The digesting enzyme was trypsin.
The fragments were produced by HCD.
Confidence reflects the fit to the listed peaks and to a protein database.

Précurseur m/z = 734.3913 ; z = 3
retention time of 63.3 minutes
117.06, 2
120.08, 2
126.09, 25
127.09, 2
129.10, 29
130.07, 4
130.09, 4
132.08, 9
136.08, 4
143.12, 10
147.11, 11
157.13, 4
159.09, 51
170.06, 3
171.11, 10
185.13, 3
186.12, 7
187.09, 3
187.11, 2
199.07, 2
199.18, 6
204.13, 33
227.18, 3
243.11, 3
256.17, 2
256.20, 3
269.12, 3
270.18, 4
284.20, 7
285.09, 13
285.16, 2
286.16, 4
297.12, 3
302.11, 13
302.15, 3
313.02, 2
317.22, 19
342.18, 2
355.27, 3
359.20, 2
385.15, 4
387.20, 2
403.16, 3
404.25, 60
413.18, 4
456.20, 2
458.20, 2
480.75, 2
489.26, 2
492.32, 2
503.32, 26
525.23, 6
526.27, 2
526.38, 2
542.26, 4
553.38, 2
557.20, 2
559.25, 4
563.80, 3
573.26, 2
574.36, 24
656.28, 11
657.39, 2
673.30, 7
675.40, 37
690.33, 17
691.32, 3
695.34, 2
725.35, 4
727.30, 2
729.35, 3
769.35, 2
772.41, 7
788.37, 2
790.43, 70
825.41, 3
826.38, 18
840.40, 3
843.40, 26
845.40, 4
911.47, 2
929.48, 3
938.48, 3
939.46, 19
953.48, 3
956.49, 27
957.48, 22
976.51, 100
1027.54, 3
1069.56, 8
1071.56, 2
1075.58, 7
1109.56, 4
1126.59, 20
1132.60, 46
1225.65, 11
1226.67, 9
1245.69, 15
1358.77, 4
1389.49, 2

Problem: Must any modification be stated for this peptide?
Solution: Yep: acetylation on K8.

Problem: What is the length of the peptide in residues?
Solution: 21 residues.

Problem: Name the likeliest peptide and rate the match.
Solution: VANGAEMK[Acetyl]ILGVWDTAVSLGK (prob. 99%)

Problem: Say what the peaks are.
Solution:
976.51  y9
790.43  y8
404.25  y4
159.09  imm W
1132.60  y11
675.40  y7
204.13  y2
129.10  y1-H2O
956.49  b9
503.32  y5
843.40  b8
126.09  imm K(ac)-NH3
574.36  y6
1126.59  b11
939.46  b9-NH3
317.22  y3
826.38  b8-NH3
1245.69  y12
302.11  int WD
1225.65  b12
147.11  y1
143.12  a2
171.11  b2
1069.56  b10
1075.58  y10
186.12  y2-H2O
673.30  b7
772.41  y8-H2O
284.20  int K[Acetyl]I
525.23  b6-NH3
199.18  int IL-CO
130.09  y1-NH3
270.18  int LGV
1358.77  y13
286.16  int VW
385.15  int WDT-H2O
1109.56  b11-NH3
542.26  b6
243.11  int ANG
938.48  b9-H2O
403.16  int WDT
256.20  int K[Acetyl]I-CO
563.80  b11(2+)
227.18  int IL
187.11  y2-NH3
285.16  b3
657.39  y7-H2O
458.20  int GVWD
342.18  b4

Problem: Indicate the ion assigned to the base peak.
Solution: m/z 976.51, ion y9, the last 9 residues (WDTAVSLGK), charge 1+.

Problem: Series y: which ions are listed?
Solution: y1, y2, y3, y4, y5, y6, y7, y8, y9, y10, y11, y12 and y13.

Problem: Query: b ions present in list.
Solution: b2, b3, b4, b6, b7, b8, b9, b10, b11 and b12.

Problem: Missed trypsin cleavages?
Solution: No missed sites.